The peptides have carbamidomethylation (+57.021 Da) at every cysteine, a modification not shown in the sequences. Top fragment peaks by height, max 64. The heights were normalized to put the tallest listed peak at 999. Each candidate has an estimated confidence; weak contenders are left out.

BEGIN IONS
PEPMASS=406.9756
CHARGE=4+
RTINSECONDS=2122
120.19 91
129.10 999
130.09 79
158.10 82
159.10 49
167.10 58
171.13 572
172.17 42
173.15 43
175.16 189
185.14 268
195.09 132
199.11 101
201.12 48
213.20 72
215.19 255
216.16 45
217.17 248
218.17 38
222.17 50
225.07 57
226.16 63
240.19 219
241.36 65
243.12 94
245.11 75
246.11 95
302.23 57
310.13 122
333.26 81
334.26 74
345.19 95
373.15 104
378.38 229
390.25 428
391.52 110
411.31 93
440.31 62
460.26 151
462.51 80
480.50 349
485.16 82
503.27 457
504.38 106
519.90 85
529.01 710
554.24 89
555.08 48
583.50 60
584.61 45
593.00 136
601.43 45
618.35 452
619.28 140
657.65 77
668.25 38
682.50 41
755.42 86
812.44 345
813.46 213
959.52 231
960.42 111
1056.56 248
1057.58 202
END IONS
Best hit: VVIEKPFGHDLGSAR
Conf.: confident
Mods: none
Elemental formula: C73H117N21O21
Theoretical neutral mass: 1623.8733 Da
Share of listed intensity explained: 55%
Protein match: Glucose-6-phosphate 1-dehydrogenase (zwf, I7G198)
Protein positions: 174-188
Species: Mycolicibacterium smegmatis
Stretches of unproven order: none
Peak identities:
- 529.01: y(10)++
- 171.13: a(2)
- 503.27: y(5)
- 618.35: y(6)
- 390.25: y(4)
- 480.50: y(9)++
- 812.44: y(8)
- 1056.56: y(10)
- 959.52: y(9)
- 378.38: y(7)++
- 1057.58: y(10) iso1
- 175.16: y(1)
- 619.28: y(6) iso1
- 593.00: y(11)++
- 960.42: y(9) iso1
- 373.15: y(4)-NH3
- 199.11: b(2)
- 246.11: y(2)
- 120.19: F immonium
- 755.42: y(7)
- 519.90: y(10)-H2O++
- 158.10: y(1)-NH3
- 333.26: y(3)
- 657.65: y(12)++
- 167.10: y(3)++

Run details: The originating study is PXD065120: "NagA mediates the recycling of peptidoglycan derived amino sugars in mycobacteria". Species of origin: Mycolicibacterium smegmatis. The digesting enzyme was trypsin. Instrument of acquisition: Orbitrap Fusion. The fragment scans are low resolution (about ±0.5 m/z).